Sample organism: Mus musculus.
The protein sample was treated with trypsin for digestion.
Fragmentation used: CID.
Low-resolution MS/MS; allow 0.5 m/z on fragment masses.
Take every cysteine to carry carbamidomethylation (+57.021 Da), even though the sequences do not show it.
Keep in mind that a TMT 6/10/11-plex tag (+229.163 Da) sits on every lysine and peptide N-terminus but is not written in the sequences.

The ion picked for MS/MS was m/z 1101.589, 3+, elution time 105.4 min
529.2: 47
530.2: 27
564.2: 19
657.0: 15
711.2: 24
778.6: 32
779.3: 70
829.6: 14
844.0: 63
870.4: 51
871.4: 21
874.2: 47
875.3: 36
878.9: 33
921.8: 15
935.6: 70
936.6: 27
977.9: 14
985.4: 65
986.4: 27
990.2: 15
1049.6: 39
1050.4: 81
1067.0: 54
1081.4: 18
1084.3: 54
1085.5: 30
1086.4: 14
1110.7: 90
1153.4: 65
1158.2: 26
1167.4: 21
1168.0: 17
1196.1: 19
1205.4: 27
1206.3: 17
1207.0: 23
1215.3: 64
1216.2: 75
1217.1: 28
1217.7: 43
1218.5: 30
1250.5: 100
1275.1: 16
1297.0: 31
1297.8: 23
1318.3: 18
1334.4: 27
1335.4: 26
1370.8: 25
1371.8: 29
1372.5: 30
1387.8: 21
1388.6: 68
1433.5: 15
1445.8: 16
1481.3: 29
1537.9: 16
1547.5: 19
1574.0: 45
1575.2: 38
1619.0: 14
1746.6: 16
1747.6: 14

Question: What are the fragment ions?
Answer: 935.6 (b13++), 985.4 (b14++), 1215.3 (b18++), 844.0 (b11++), 1084.3 (b8), 870.4 (b6), 874.2 (y5 or y13++), 529.2 (b3), 1049.6 (b15++), 878.9 (b12++), 778.6 (y16+++ or b10++), 1297.0 (b19++), 1085.5 (b8 iso1), 1205.4 (y8), 1334.4 (y9), 1335.4 (y9 iso1), 711.2 (y4), 871.4 (b6 iso1), 1167.4 (y16++), 1387.8 (y20++), 564.2 (y3), 1206.3 (y8 iso1), 1746.6 (y13), 1275.1 (y18++), 1433.5 (y10), 1747.6 (y13 iso1)

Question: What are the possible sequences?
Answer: LADLLDVDKDEALVESEDYFSTK
Confidence in the match: confident, 99%

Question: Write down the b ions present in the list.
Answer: b3, b6, b8, b11, b12, b13, b14, b15, b18 and b19.